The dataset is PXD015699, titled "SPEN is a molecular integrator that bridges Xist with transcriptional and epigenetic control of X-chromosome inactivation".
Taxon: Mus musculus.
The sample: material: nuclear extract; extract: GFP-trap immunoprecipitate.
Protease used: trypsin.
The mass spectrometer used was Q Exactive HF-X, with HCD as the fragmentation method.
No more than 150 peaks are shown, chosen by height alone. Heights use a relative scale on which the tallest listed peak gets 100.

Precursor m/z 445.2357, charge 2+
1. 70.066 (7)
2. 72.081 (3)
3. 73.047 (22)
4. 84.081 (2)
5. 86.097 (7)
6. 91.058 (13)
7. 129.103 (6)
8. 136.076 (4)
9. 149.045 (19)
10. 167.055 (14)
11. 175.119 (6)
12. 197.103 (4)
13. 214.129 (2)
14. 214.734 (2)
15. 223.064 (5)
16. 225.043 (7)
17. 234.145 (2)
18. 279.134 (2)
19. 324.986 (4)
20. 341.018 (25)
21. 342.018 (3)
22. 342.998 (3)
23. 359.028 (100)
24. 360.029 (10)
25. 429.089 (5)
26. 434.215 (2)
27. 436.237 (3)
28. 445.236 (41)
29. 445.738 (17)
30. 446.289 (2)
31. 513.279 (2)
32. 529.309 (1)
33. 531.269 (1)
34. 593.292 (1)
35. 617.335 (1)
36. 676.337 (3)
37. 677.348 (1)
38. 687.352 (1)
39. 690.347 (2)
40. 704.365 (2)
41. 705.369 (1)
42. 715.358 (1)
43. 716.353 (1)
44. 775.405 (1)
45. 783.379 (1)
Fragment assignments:
445.236 precursor++
445.738 precursor++ isotope
70.066 imm P
175.119 y1
197.103 b2-NH3
136.076 imm Y
676.337 y6
436.237 precursor-H2O++
513.279 y5
214.129 b2
434.215 b4
715.358 b7
531.269 b5
Peptide call: GRYGPPSR
Match confidence: fairly confident
PTMs: none; Molecular formula: C38H60N14O11; Intensity explained: 26%; Bond coverage: 5 of 7; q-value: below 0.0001; Protein match: Serine/arginine-rich splicing factor 1 (Srsf1, Q6PDM2); Protein positions: 110-117; Organism: Mus musculus; Precursor neutral mass: 888.457 Da; Stretches of unproven order: G1-R2, P6-S7